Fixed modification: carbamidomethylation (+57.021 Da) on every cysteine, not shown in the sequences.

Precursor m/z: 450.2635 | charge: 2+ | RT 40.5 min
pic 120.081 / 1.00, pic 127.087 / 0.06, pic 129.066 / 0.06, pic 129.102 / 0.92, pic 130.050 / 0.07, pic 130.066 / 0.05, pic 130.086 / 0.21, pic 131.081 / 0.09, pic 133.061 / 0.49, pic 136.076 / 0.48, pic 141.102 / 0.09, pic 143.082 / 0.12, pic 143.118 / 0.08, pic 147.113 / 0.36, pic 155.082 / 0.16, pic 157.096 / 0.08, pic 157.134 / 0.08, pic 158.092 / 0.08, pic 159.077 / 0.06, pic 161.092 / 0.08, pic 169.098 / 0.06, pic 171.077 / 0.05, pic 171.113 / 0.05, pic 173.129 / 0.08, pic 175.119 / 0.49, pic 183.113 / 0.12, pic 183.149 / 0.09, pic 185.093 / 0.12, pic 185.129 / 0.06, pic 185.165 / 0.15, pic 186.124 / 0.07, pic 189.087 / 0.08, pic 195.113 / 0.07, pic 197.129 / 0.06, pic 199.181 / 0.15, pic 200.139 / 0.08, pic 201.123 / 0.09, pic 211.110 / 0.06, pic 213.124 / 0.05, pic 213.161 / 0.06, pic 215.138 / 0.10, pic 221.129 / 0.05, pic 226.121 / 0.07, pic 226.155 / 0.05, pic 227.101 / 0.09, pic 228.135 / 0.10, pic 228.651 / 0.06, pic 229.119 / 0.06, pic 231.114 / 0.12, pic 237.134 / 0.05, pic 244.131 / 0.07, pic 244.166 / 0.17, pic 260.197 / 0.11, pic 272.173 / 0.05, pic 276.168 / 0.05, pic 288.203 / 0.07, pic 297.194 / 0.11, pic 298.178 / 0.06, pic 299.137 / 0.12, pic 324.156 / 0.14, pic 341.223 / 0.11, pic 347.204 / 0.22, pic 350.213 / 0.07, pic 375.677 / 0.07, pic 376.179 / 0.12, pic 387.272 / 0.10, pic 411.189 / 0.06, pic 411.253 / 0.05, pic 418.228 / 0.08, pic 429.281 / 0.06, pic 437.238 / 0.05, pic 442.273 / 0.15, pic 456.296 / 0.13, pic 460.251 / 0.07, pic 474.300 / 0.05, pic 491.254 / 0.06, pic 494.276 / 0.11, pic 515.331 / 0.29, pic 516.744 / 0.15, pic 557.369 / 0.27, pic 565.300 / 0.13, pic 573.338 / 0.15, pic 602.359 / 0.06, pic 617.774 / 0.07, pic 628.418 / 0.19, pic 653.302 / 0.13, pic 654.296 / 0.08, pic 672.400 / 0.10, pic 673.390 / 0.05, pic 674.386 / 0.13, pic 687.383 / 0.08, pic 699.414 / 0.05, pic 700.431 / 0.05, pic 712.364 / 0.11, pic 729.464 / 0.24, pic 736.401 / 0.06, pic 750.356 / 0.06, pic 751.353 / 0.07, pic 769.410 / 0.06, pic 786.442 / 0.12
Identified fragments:
ion	m/z
y1 +K	147.113
y2 +L	260.197
y5 +PSL	557.369
y6 +D	672.400
y7 +N	786.442
b2 +LN	228.135
y1-H2O	129.102
y1-NH3	130.086
y7-NH3	769.410
b2-NH3	211.110
b7-NH3	736.401
a2	200.139
Likeliest peptide: LNDPSLLK [90%]
Formula: C40H70N10O13 | Calculated monoisotopic mass: 898.5124 Da | Error: +0.1 ppm | Share of listed intensity explained: 19% | Backbone bonds with an ion: 5 of 7 | Source protein: Succinate-semialdehyde dehydrogenase (UGA2_2, A0ABP0AZ49) | Protein positions: 7-14 | Residues whose order the peaks leave open: P4-L6

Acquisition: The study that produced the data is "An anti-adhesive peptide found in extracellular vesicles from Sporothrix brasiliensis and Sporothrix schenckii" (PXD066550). Biological source: Sporothrix sp. The proteins had been digested by trypsin. Precursors were fragmented using HCD; instrument: Orbitrap Exploris 480.